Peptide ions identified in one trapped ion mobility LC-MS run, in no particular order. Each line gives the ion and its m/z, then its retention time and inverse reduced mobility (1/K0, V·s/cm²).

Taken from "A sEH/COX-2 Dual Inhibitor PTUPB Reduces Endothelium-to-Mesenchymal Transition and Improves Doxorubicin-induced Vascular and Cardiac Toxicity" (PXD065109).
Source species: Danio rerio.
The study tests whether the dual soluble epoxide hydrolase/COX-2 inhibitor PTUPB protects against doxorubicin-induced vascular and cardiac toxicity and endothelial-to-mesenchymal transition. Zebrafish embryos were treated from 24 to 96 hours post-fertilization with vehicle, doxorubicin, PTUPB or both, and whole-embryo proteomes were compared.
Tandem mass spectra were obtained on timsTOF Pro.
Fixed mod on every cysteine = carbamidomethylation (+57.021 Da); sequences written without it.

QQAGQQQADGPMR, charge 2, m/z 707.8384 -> 1/K0 0.913, RT 19.8 min
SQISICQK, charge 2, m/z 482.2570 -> 1/K0 0.794, RT 24.1 min
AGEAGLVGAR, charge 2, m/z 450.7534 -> 1/K0 0.787, RT 24.2 min
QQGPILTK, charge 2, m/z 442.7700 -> 1/K0 0.762, RT 24.2 min
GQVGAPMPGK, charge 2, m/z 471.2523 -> 1/K0 0.787, RT 24.0 min